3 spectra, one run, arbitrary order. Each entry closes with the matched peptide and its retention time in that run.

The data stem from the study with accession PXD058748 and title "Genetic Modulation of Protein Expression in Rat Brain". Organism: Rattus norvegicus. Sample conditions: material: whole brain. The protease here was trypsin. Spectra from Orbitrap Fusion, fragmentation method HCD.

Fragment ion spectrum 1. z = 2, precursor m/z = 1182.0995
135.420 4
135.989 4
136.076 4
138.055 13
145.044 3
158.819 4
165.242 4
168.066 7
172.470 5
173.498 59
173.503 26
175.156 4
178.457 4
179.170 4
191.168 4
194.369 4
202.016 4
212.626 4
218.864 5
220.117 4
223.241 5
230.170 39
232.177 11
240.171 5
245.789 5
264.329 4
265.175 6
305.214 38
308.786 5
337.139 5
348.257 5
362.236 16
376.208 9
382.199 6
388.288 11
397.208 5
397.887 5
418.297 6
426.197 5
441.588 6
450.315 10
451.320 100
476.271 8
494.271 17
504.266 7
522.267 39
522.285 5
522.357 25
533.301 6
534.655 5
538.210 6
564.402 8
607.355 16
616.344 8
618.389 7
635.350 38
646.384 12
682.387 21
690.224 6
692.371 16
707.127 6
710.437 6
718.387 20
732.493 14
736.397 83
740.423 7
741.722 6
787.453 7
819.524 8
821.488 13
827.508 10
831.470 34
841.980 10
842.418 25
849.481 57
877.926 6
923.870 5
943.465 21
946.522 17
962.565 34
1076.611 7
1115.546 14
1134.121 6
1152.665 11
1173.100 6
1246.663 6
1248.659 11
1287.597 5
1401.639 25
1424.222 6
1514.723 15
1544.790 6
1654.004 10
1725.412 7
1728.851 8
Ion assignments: y1 451.320, y2 522.357, y3 682.387, y4 842.418, y5 943.465, y7 1115.546, y9 1287.597, y11 1401.639, y12 1514.723, y14 1728.851, b1 362.236, b2 522.267, b3 635.350, b4 736.397, b5 849.481, b6 962.565, b8 1076.611, b10 1248.659, b4-18 718.387, b5-18 831.470, a2 494.271, a3 607.355, a5 821.488, prec-18^2+ 1173.100, cleaved tag 305.214
Candidates:
  [TMTpro]-GC[Carbamidomethyl]ITIIGGGDTATC[Carbamidomethyl]C[Carbamidomethyl]AK[TMTpro] (confidence 0.99)
tR = 60.2 min

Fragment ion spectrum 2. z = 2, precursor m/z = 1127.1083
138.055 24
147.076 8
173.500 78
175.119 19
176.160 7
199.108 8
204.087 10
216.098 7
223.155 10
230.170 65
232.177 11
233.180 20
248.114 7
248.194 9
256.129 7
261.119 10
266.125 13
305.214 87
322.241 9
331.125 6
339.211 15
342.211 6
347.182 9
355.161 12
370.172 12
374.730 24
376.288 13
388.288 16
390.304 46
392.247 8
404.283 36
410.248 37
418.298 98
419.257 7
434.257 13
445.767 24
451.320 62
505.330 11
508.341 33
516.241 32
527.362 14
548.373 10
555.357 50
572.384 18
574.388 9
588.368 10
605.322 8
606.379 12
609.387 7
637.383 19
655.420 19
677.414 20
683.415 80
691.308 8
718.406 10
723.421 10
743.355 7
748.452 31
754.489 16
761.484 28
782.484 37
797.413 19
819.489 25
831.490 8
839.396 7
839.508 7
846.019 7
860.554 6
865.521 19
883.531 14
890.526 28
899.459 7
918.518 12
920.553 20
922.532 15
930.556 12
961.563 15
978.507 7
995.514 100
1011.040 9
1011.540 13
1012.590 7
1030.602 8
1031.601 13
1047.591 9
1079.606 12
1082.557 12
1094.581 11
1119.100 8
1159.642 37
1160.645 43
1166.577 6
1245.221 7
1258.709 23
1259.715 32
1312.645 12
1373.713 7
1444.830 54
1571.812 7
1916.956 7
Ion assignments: y1 451.320, y2 508.341, y3 637.383, y4 797.413, y6 995.514, y7 1094.581, b1 418.298, b2 555.357, b3 683.415, b4 782.484, b5 883.531, b6 1030.602, b7 1159.642, b8 1258.709, b5-18 865.521, b6-18 1012.590, a1 390.304, a2 527.362, a3 655.420, a4 754.489, cleaved tag 305.214, b7 M+1 1160.645, b8 M+1 1259.715
Candidates:
  [TMTpro]-LHQVTFEVPTC[Carbamidomethyl]EGK[TMTpro] (confidence 0.99)
tR = 60.7 min

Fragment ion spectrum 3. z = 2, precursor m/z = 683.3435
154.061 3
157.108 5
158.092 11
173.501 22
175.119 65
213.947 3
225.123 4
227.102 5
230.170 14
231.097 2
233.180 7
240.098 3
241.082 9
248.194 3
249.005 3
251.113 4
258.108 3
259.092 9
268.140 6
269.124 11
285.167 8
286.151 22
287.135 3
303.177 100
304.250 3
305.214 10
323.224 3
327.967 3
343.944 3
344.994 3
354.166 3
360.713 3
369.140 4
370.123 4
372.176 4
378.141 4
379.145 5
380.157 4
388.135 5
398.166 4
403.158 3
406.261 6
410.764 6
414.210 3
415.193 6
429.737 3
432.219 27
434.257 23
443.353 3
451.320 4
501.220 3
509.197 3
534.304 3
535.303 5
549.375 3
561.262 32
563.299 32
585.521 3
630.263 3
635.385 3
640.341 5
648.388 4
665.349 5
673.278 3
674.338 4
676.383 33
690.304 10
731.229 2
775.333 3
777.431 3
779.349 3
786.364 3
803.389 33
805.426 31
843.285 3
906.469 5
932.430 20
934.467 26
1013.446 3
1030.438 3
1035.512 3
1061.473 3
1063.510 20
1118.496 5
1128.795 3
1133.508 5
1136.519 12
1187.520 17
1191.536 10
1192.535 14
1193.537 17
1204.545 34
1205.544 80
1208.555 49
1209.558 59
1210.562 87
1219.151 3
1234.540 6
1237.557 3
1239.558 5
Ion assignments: y1 175.119, y2 303.177, y3 432.219, y4 561.262, y5 690.304, y6 803.389, y7 932.430, b1 434.257, b2 563.299, b3 676.383, b4 805.426, b5 934.467, b6 1063.510, y1-18 157.108, y1-17 158.092, y2-18 285.167, y2-17 286.151, y3-18 414.210, y3-17 415.193, y5-17 673.278, y6-17 786.364, a1 406.261, a2 535.303, a3 648.388, a4 777.431, a5 906.469, a6 1035.512, prec-18^2+ 674.338, EE-28 internal 231.097, EQ-18 internal 240.098, EE-18 internal 241.082, EQ internal 258.108, EE internal 259.092, ELE-18 internal 354.166, EEE-18 internal 370.123, ELE internal 372.176, EEE internal 388.135, ELEE internal 501.220, cleaved tag 305.214
Candidates:
  [TMTpro]-EELEEEQR (confidence 0.99)
tR = 17.9 min